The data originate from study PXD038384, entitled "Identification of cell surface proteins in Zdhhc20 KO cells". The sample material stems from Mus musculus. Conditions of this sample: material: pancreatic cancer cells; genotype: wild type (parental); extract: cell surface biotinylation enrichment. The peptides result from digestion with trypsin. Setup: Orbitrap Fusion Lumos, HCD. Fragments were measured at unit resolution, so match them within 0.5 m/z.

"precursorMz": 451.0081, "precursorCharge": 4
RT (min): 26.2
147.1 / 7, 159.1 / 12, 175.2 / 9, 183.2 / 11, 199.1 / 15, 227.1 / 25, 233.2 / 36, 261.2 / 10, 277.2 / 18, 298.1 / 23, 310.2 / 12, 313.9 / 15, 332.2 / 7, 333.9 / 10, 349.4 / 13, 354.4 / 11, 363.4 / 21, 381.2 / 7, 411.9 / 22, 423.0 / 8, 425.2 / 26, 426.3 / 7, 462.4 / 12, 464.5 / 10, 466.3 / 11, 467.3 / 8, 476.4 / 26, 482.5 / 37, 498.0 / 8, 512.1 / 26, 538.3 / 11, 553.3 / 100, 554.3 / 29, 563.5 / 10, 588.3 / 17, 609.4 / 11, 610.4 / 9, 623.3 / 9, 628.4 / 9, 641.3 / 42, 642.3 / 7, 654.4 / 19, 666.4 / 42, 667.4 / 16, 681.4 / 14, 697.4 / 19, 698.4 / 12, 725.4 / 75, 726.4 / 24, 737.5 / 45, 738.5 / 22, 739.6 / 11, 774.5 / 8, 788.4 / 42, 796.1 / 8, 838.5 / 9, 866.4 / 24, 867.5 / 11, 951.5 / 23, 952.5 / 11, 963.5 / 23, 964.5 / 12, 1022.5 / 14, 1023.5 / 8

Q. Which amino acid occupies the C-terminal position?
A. It is lysine (K).

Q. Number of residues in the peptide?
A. Length: 15 residues.

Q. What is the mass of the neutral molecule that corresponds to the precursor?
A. Multiplying (m/z − 1.00728) by 4 gives a neutral mass of 1800.003 Da.

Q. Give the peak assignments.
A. {"y1": 147.1, "imm W": 159.1, "a2": 183.2, "y4 2+": 277.2, "b5 2+ or y5 2+": 333.9, "y3": 466.3, "y8 2+": 482.5, "y4": 553.3, "y4 isotope": 554.3, "y5 or b5": 666.4, "y6": 737.5, "y6 isotope": 738.5, "y13 2+": 796.1, "b7": 838.5, "y7": 866.4, "y7 isotope": 867.5, "y8": 963.5, "y8 isotope": 964.5}

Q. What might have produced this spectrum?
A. IPIRWTAPEAISYRK
Confidence: almost certain, 99%

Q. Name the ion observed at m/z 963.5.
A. The peak at m/z 963.5 is y8: the last 8 residues (PEAISYRK), charge 1+.